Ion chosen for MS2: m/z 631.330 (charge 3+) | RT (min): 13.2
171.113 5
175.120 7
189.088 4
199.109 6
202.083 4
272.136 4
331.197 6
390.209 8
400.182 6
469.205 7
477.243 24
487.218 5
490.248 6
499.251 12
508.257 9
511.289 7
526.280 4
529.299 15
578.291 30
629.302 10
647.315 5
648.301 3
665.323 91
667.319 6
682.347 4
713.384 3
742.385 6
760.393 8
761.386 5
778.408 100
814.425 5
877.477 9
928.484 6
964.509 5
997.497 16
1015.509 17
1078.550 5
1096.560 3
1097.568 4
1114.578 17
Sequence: KTTPTPSTNSVLSTSTNR (prob. 99%)
Chemical formula: C77H134N24O31 | Monoisotopic mass: 1890.9647 Da | Backbone bonds with an ion: 12 of 17 | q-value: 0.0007 | Source protein: Serine/threonine-protein kinase MARK2 (MARK2, Q7KZI7) | Taxon: Homo sapiens | Stretches of unproven order: K1-T3, P4-T5, P6-S7, T16-N17
Annotation:
| m/z | ion |
|---|---|
| 171.11 | int(TP-CO) |
| 175.12 | y1 |
| 189.09 | int(ST) |
| 199.11 | int(TP) |
| 202.08 | int(NS) |
| 272.14 | y2-NH3 |
| 331.20 | b3 |
| 390.21 | y3 |
| 400.18 | int(PSTN) |
| 477.24 | y4 |
| 487.22 | int(PSTNS) |
| 499.25 | b10-H2O++ |
| 508.26 | b10++ |
| 511.29 | b5-H2O |
| 529.30 | b5 |
| 578.29 | y5 |
| 647.32 | y6-H2O |
| 648.30 | y6-NH3 |
| 665.32 | y6 |
| 682.35 | y13++ |
| 713.38 | b7 |
| 760.39 | y7-H2O |
| 761.39 | y7-NH3 |
| 778.41 | y7 |
| 814.43 | b8 |
| 877.48 | y8 |
| 928.48 | b9 |
| 964.51 | y9 |
| 997.50 | b10-H2O |
| 1015.51 | b10 |
| 1078.55 | y10 |
| 1096.56 | b11-H2O |
| 1097.57 | b11-H2O iso1 |
| 1114.58 | b11 |

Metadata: The sample was sourced from Homo sapiens. The sample: strain: 293A; material: immunopurified MARK2 gel band from transfected cells; genotype: MARK2-K82R (kinase inactive) overexpression. The enzyme used for digestion was trypsin. Instrument: Q Exactive HF, HCD.